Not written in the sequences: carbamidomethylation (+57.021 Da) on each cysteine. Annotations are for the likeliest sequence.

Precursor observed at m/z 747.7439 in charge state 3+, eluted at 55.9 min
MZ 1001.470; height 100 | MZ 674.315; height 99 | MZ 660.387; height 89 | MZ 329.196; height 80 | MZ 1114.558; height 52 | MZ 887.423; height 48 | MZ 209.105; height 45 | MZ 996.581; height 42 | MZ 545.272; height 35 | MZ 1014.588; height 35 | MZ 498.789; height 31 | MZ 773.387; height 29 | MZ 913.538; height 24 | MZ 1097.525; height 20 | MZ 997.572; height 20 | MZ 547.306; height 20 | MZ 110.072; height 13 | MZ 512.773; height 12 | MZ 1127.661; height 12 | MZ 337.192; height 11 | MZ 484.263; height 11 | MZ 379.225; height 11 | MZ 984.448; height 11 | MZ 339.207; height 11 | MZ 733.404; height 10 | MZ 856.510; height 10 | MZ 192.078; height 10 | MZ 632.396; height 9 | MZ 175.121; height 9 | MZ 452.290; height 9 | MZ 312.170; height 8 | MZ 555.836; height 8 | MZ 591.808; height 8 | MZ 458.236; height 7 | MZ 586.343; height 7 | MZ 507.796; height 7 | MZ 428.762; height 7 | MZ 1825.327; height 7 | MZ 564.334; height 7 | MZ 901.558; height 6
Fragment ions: [(175.121, "y1"), (329.196, "y3"), (458.236, "y4"), (545.272, "y5"), (674.315, "y6"), (773.387, "y7"), (887.423, "y8"), (1001.470, "y9"), (1114.558, "y10"), (209.105, "b2"), (547.306, "b6"), (660.387, "b7"), (379.225, "b8²⁺"), (856.510, "b9"), (428.762, "b9²⁺"), (913.538, "b10"), (1014.588, "b11"), (507.796, "b11²⁺"), (1127.661, "b12"), (564.334, "b12²⁺"), (312.170, "y3-NH3"), (984.448, "y9-NH3"), (1097.525, "y10-NH3"), (996.581, "b11-H2O"), (498.789, "b11-H2O²⁺"), (632.396, "a7"), (339.207, "internal PLGA"), (452.290, "internal PLGAL"), (110.072, "imm H")]
ID: AHPLGALPVGTLINNVESEPGR (near certain)
PTMs: none | Precursor error: +8.3 ppm | Backbone bonds with an ion: 16 of 21 | Source protein: Large ribosomal subunit protein uL2m (MRPL2, Q5T653) | Residues: 181-202

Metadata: The sample was prepared from Homo sapiens. Frag. method: HCD.